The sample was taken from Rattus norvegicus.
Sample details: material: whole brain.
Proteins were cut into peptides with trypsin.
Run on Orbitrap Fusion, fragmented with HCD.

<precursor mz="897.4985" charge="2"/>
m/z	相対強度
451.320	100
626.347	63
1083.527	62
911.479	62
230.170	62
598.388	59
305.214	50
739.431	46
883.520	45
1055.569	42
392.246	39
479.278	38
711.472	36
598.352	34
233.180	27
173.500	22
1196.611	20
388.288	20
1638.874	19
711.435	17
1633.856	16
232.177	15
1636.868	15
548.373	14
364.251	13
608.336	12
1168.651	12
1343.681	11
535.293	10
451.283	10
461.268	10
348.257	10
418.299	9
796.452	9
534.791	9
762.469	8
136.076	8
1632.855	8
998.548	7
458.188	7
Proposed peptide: [TMTpro]-SSFIGDGDIFK[TMTpro], 99%
Modified residues: a TMTpro tag on the N-terminus and a TMTpro tag on K11
Calculated monoisotopic mass: 1792.9856 Da
Precursor mass error: -1.8 ppm
Explained intensity: 74%
Measured neutral mass: 1792.982 Da
Order not fixed by the main ion series: G7-D8
Assigned peaks: 451.32 [y1], 598.39 [y2], 711.47 [y3], 883.52 [y5], 998.55 [y6], 1055.57 [y7], 1168.65 [y8], 392.25 [b1], 479.28 [b2], 626.35 [b3], 739.43 [b4], 796.45 [b5], 911.48 [b6], 1083.53 [b8], 1196.61 [b9], 1343.68 [b10], 461.27 [b2-H2O], 608.34 [b3-H2O], 364.25 [a1], 451.28 [a2], 598.35 [a3], 711.44 [a4], 305.21 [intact tag]